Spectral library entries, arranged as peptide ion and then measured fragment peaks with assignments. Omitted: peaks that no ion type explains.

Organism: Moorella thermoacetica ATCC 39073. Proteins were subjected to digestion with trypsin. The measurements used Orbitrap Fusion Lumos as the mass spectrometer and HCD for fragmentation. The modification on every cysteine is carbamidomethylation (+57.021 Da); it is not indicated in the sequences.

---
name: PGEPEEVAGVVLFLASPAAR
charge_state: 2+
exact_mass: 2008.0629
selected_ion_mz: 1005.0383
mz: [120.08, 155.08, 175.12, 199.11, 227.10, 256.13, 284.12, 356.15, 414.25, 455.21, 501.28, 526.25, 572.32, 639.26, 685.40, 738.33, 809.37, 832.47, 945.56, 1044.62, 1143.69, 1200.71, 1271.75, 1370.82, 1499.86, 1628.89, 1725.95]
height: [9, 17, 17, 10, 22, 8, 37, 37, 13, 27, 13, 8, 15, 19, 15, 15, 8, 26, 33, 53, 15, 75, 100, 38, 21, 10, 27]
ion: ["imm F", "b2", "y1", "int. EP-CO", "int. EP", "a3", "b3", "int. EPE", "y4", "int. PEEV", "y5", "int. PEEVA", "y6", "b6", "y7", "b7", "b8", "y8", "y9", "y10", "y11", "y12", "y13", "y14", "y15", "y16", "y17"]
Probability: 99%

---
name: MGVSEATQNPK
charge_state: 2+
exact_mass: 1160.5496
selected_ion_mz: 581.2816
mz: [129.10, 130.09, 147.11, 161.07, 187.11, 189.07, 189.09, 217.08, 226.15, 230.11, 243.11, 244.13, 244.17, 260.14, 341.18, 344.16, 357.16, 358.21, 469.24, 486.27, 587.31, 640.35, 658.35, 769.38, 787.39, 856.41, 874.43, 973.50, 1030.52]
height: [20, 4, 9, 10, 6, 66, 5, 11, 5, 6, 5, 7, 27, 6, 9, 6, 4, 22, 7, 8, 28, 4, 45, 6, 29, 10, 100, 7, 26]
ion: ["y1-H2O", "y1-NH3", "y1", "a2", "int. VS", "b2", "int. SE-CO", "int. SE", "y2-H2O", "int. TQ", "int. QN", "int. GVS", "y2", "a3", "y3-NH3", "int. TQN", "b4-H2O", "y3", "y4-NH3", "y4", "y5", "y6-H2O", "y6", "y7-H2O", "y7", "y8-H2O", "y8", "y9", "y10"]
Probability: 99%

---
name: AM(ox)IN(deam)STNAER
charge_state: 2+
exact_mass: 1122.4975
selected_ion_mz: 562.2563
mz: [155.08, 175.12, 219.08, 304.16, 332.17, 463.19, 489.24, 530.26, 590.29, 677.32, 774.34, 775.32, 792.35, 888.41, 905.43]
height: [14, 17, 58, 5, 4, 3, 5, 18, 13, 44, 5, 7, 100, 4, 91]
ion: ["b2-CH4SO", "y1", "b2", "y2", "b3", "int. M(ox)IN(deam)S", "y4", "precursor-CH4SO^2", "y5", "y6", "y7-H2O", "y7-NH3", "y7", "y8-NH3", "y8"]
Probability: 99%

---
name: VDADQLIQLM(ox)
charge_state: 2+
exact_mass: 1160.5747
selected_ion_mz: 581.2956
mz: [166.05, 187.11, 215.10, 215.14, 279.14, 389.19, 390.17, 407.20, 430.16, 642.31]
height: [100, 15, 25, 16, 74, 25, 22, 15, 16, 28]
ion: ["y1", "a2", "b2", "y2-CH4SO", "y2", "y3-H2O", "y3-NH3", "y3", "int. DADQ", "b6"]
Probability: 99%